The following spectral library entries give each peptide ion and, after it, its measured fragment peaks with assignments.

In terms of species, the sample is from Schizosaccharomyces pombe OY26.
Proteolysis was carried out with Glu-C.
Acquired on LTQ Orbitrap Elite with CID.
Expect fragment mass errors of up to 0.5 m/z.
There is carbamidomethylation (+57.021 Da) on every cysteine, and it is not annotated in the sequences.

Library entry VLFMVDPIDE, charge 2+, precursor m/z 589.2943
213.09 : 14 <b2>
239.22 : 11
263.16 : 44 <y2>
265.87 : 10
308.15 : 15
326.10 : 100
327.13 : 42
376.22 : 10 <y3>
377.14 : 12
378.22 : 10
392.45 : 10
414.24 : 11
415.17 : 31
432.42 : 13
441.19 : 93
442.20 : 92
455.34 : 10
457.18 : 11
458.51 : 11
459.38 : 17
463.29 : 27 <a4>
473.30 : 66 <y4>
474.18 : 11 <y4 isotope>
475.06 : 17
477.48 : 16
491.22 : 65 <b4>
497.14 : 12
501.05 : 11
517.27 : 16
528.97 : 12
543.20 : 13
545.32 : 42
552.40 : 11
553.15 : 41
554.26 : 12
562.43 : 21
687.43 : 14 <y6>
705.35 : 70 <b6>
915.57 : 39 <b8>
1030.51 : 19 <b9>
Match confidence: 99%

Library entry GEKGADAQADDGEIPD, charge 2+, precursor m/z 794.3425
230.96 : 11 <y2>
344.29 : 3
443.20 : 2
488.31 : 2
558.34 : 3 <b6>
601.31 : 4 <a7>
614.38 : 2
615.12 : 2
622.82 : 1
629.21 : 4 <b7>
643.91 : 1
656.74 : 2
662.26 : 2
665.28 : 3
670.62 : 3
679.41 : 2 <b14++>
680.11 : 2
719.14 : 2
722.50 : 2
728.10 : 2
740.19 : 2
757.42 : 6 <b8>
758.34 : 2 <b8 isotope>
828.42 : 3 <b9>
831.49 : 1
870.51 : 2
943.38 : 6 <b10>
944.37 : 2 <b10 isotope>
959.40 : 2
972.94 : 2
1030.61 : 2
1058.55 : 4 <b11>
1059.53 : 1 <b11 isotope>
1171.64 : 2
1244.46 : 9 <b13>
1245.65 : 5 <b13 isotope>
1339.59 : 3 <b14-H2O>
1340.72 : 2
1357.62 : 100 <b14>
1358.62 : 61 <b14 isotope>
Match confidence: 99%

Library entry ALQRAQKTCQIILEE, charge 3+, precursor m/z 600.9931
241.01 : 3
243.04 : 4
259.01 : 9 <y2-H2O>
277.08 : 3 <y2>
372.20 : 2 <y3-H2O>
390.22 : 5 <y3>
433.80 : 3
471.47 : 4
509.01 : 5
535.91 : 2
551.62 : 2
552.48 : 5
571.27 : 2
572.36 : 3
631.63 : 2
650.02 : 15 <b11++>
668.36 : 7 <b6>
669.44 : 2 <b6 isotope>
675.36 : 3
688.51 : 2
692.49 : 2
697.84 : 6
706.58 : 74 <b12++>
707.67 : 2
714.17 : 2
735.74 : 3
738.32 : 3
744.38 : 4 <y6>
749.34 : 3
754.26 : 5
757.00 : 3
757.92 : 3
763.15 : 81 <b13++>
764.51 : 2
771.00 : 4
809.15 : 2 <y13++>
818.62 : 4
827.69 : 100 <b14++>
857.39 : 2
928.47 : 3
Match confidence: 99%